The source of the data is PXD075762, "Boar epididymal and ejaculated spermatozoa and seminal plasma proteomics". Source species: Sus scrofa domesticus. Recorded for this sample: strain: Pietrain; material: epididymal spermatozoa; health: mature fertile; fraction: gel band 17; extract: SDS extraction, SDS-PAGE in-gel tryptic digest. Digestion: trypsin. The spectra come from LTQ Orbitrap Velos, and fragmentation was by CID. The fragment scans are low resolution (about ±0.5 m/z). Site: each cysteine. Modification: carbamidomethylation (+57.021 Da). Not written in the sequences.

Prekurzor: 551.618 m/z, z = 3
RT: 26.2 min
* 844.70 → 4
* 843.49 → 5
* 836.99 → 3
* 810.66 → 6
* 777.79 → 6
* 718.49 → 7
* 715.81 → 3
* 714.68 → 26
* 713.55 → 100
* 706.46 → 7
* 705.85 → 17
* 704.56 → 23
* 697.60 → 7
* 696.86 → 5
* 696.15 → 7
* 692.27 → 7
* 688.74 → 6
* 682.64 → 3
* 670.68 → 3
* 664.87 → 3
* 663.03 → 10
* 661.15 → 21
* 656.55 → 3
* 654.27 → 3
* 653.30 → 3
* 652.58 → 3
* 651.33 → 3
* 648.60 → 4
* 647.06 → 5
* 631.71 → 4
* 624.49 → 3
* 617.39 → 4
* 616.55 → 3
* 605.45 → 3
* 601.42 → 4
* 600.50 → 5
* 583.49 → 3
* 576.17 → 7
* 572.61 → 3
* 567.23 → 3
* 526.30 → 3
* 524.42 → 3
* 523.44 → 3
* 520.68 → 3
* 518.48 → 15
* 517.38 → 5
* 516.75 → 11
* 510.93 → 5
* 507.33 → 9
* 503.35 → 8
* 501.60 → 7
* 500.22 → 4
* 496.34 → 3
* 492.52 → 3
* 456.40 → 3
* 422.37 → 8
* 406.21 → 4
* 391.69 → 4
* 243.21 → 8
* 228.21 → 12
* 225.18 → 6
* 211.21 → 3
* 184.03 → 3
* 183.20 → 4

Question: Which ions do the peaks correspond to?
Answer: 243.21 y2 +HS, 503.35 y4 +PY, 617.39 y5 +N, 843.49 y7 +PE, 422.37 y7^2, 605.45 y10^2 +RPL, 663.03 y11^2 +D, 713.55 y12^2 +T, 228.21 b2 +VK, 600.50 b5 +TDR, 810.66 b7 +PL, 624.49 b11^2, 705.85 b12^2 +Y, 516.75 b13^3 +H, 225.18 y2-18, 518.48 y9-18^2, 704.56 y12-18^2

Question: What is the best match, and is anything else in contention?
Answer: VKTDRPLPENPYHS (0.99)

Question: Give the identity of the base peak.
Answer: For m/z 713.55, the assignment is y12^2: the last 12 residues (TDRPLPENPYHS), charge 2+.

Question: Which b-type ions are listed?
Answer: b2, b5, b7, b11, b12 and b13.

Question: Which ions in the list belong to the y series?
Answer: y2, y4, y5, y7, y10, y11 and y12.

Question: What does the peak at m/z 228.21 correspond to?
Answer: m/z 228.21 is identified as b2, representing the first 2 residues (VK), charge 1+.